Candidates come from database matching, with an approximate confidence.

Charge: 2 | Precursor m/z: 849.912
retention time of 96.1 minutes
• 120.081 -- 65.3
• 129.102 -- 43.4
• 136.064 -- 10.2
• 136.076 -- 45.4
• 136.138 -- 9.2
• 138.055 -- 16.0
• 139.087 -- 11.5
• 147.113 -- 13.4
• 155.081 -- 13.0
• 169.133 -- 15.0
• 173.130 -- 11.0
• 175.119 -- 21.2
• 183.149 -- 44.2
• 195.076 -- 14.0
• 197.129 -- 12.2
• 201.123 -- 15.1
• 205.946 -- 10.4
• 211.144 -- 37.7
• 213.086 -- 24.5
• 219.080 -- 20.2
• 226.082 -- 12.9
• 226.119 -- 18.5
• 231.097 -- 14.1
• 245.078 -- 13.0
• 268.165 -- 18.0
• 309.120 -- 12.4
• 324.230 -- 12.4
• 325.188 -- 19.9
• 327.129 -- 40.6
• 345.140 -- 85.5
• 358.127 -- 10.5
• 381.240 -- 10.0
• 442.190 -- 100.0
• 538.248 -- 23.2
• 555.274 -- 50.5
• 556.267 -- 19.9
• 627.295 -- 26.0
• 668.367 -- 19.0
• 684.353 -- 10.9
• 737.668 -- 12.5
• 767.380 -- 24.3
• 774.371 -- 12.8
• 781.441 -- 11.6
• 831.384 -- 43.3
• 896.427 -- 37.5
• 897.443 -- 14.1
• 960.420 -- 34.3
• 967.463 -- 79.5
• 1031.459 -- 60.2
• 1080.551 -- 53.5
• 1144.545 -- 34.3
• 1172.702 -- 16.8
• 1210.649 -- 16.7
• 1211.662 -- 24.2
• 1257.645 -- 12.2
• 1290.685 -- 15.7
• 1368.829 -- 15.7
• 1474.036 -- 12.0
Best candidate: (fo)-TTNPLLAEGFAFM(ox)SR (very likely)
Elemental formula: C75H115N19O24S | Monoisotopic mass: 1697.8083 Da | Intensity explained: 66% | Bonds covered: 10 of 14 | Protein: Probable magnesium-protoporphyrin IX monomethyl ester [oxidative] cyclase (acsF, A0A6B7IJL7) | Residues: 114-128 | Precursor neutral mass: 1697.809 Da | Order not fixed by the main ion series: T1-T2, A11-S14
Peak assignments: 120.081 [Imm-F] | 175.119 [y1] | 183.149 [PL-CO internal] | 211.144 [PL internal] | 213.086 [b2-H2O] | 231.097 [b2] | 324.230 [PLL internal] | 325.188 [NPL internal] | 327.129 [b3-H2O] | 345.140 [b3] | 442.190 [b4] | 538.248 [b5-NH3] | 555.274 [b5] | 627.295 [y5] | 668.367 [b6] | 767.380 [y7-CH4SO] | 774.371 [y6] | 831.384 [y7] | 896.427 [y8-CH4SO] | 960.420 [y8] | 967.463 [y9-CH4SO] | 1031.459 [y9] | 1080.551 [y10-CH4SO] | 1144.545 [y10] | 1257.645 [y11] | 1290.685 [y12-CH4SO]

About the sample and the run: Conditions of this sample: organism: Undaria pinnatifida; medium: Provasoli enriched seawater; extract: acid-extracted histones, in-gel trypsin digest; method: Orbitrap Astral, data-dependent acquisition. Peptides were generated by digestion with trypsin. The experiment used HCD for fragmentation.